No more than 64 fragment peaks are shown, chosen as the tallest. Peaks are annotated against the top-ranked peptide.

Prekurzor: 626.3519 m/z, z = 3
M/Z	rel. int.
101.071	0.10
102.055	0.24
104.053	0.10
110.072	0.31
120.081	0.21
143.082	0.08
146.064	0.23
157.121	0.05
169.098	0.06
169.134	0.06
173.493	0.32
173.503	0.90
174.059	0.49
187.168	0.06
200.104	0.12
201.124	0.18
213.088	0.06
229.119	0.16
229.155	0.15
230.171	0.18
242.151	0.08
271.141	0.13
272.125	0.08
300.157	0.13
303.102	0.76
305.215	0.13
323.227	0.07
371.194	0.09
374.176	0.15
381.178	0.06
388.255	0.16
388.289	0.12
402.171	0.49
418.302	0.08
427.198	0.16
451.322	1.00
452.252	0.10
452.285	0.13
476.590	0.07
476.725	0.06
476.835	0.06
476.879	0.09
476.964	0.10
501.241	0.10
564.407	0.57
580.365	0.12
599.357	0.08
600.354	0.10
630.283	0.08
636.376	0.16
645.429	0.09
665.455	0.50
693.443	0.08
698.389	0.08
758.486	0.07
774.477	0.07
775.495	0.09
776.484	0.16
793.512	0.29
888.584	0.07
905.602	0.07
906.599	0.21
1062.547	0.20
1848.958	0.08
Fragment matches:
451.322 y1
303.102 b2
564.407 y2
665.455 y3
174.059 b1
402.171 b3
793.512 y4
102.055 imm. E
146.064 a1
906.599 y5
201.124 internal EV-CO
776.484 y4-NH3
229.119 internal EV
388.255 y4-H2O²⁺
374.176 a3
271.141 internal AAQ
300.157 internal VEA
305.215 tag ion
200.104 internal AQ
501.241 b4
101.071 imm. Q
104.053 imm. M
371.194 internal VEAA
272.125 internal EAA
143.082 internal AA
242.151 internal QL
630.283 b5
888.584 y5-H2O
Putative peptide: [Acetyl]-MEVVEAAAQLQTLK[TMTpro] (confidence 99%)
PTMs: acetylation on the N-terminus and a TMTpro tag on K14 | Molecular formula: C76[13C]7H142N18[15N]2O26S | Calculated monoisotopic mass: 1876.0300 Da | Matched intensity: 59% | Backbone bonds with an ion: 10 of 13 | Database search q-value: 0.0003 | Source protein: H/ACA ribonucleoprotein complex non-core subunit NAF1 (Naf1, Q3UMQ8)

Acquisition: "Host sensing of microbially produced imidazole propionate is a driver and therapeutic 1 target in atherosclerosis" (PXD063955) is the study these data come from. Taxonomy: Mus musculus. Protease: trypsin. Measured on Orbitrap Fusion (HCD).